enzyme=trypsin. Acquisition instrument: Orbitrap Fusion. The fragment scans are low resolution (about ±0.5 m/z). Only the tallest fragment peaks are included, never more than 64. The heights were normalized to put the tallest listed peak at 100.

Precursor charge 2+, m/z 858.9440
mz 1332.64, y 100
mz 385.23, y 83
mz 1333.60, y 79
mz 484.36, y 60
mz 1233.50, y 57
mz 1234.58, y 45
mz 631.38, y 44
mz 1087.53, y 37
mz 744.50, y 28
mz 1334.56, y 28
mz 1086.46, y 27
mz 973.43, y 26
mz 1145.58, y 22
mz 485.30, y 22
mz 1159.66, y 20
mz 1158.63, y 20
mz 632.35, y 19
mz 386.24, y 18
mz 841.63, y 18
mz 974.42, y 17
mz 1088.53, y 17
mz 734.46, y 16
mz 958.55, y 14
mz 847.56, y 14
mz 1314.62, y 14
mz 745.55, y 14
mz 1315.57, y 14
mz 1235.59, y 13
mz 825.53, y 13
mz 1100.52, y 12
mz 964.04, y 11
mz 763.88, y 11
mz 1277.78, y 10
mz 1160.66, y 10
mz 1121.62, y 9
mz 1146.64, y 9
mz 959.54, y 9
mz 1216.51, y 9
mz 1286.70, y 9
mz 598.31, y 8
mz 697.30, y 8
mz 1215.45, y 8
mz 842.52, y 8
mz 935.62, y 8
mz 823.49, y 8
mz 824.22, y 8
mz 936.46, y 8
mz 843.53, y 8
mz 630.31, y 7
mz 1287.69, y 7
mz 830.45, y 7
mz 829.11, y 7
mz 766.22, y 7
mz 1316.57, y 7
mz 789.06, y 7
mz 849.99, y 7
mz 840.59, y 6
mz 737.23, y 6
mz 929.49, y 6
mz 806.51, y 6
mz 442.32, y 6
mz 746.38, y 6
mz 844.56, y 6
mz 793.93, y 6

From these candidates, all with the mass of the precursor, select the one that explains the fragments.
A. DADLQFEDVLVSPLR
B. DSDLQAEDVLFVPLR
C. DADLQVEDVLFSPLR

DSDLQAEDVLFVPLR, listed as B. Matched b and y ions per candidate: 4 for A, 14 for B and 3 for C.

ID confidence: 0.99
Assignments: 385.23 -> y3; 484.36 -> y4; 631.38 -> y5; 744.50 -> y6; 958.55 -> y8; 1087.53 -> y9; 1158.63 -> y10; 1286.70 -> y11; 630.31 -> b6; 973.43 -> b9; 1086.46 -> b10; 1233.50 -> b11; 1332.64 -> b12; 825.53 -> y7-H2O; 1215.45 -> b11-H2O; 1216.51 -> b11-NH3; 1314.62 -> b12-H2O; 849.99 -> parent-H2O++; 386.24 -> y3 isotope; 485.30 -> y4 isotope; 632.35 -> y5 isotope; 745.55 -> y6 isotope; 959.54 -> y8 isotope; 974.42 -> b9 isotope; 1088.53 -> y9 isotope; 1234.58 -> b11 isotope; 1287.69 -> y11 isotope; 1333.60 -> b12 isotope